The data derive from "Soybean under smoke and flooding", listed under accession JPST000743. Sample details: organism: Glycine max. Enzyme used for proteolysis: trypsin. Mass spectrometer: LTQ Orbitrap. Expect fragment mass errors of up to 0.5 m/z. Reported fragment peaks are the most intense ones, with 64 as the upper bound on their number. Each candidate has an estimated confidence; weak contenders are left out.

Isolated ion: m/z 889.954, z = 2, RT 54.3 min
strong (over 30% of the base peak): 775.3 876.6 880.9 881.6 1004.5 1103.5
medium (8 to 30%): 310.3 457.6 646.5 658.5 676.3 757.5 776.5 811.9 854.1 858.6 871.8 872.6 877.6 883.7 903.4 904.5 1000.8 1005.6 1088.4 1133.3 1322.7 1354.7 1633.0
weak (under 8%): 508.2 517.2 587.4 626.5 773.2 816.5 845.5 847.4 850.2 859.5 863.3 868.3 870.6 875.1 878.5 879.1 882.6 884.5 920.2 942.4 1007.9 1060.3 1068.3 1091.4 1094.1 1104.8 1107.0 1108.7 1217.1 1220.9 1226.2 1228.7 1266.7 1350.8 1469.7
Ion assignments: 310.3 is y2 +YK, 903.4 is y7, 1004.5 is y8 +T, 1103.5 is y9 +V, 1266.7 is y10 +Y, 676.3 is b7, 775.3 is b8 +V, 876.6 is b9 +T, 1322.7 is b13, 1469.7 is b14 +F, 1633.0 is b15 +Y, 587.4 is y4-NH3, 845.5 is y15-H2O^2+, 658.5 is b7-H2O, 757.5 is b8-H2O, 858.6 is b9-H2O, 880.9 is prec-H2O^2+, 776.5 is b8 iso1, 877.6 is b9 iso1, 904.5 is y7 iso1, 1005.6 is y8 iso1
Candidate: AALVASYVTPSDFFYK
ID confidence: almost certain
Close rivals: nothing close
Elemental formula: C86H123N17O24; Theoretical neutral mass: 1777.8927 Da; Cleavages seen: 7 of 15; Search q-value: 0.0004; Order not shown by the fragments: A1-S6, P10-F13